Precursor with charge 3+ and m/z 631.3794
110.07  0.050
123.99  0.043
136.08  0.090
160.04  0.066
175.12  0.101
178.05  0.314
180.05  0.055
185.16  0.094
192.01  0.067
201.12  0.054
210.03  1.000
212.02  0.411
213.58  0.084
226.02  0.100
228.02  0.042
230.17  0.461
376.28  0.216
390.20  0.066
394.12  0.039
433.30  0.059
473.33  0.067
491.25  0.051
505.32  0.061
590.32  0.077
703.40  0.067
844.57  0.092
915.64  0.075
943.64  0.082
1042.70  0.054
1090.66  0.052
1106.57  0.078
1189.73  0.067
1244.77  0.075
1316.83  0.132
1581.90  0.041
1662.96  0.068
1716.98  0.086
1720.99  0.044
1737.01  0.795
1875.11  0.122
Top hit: [TMT6plex]-C[Carbamidomethyl]TVIVNNK[TMT6plex]EK[TMT6plex]
Posterior probability: 90%
Mods: a TMT 6/10/11-plex tag on the N-terminus, carbamidomethylation on C1, a TMT 6/10/11-plex tag on K8 and a TMT 6/10/11-plex tag on K10; Molecular formula: C74[13C]12H149N18[15N]3O23S; Theoretical neutral mass: 1891.1170 Da; Mass error: -0.3 ppm; Matched intensity: 22%; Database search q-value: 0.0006; Taxon: Homo sapiens; Precursor neutral mass: 1891.116 Da; Order not fixed by the main ion series: N6-K8
Fragment annotation: 230.17 -> intact tag, 376.28 -> y1, 390.20 -> b1, 491.25 -> b2, 505.32 -> y2, 590.32 -> b3, 703.40 -> b4, 844.57 -> y3-H2O, 1090.66 -> y5, 1189.73 -> y6

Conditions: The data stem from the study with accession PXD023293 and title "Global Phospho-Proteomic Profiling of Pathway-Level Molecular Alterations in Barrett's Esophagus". Source species: Homo sapiens. Sample details: material: esophageal biopsy; multiplexed: Barrett's esophagus, paired adjacent normal and non-Barrett's control biopsies. The enzyme used for digestion was trypsin. Instrument | Q Exactive HF-X. Peaks come from MaxQuant's processed lists, in which most multiply charged fragments are given as 1+.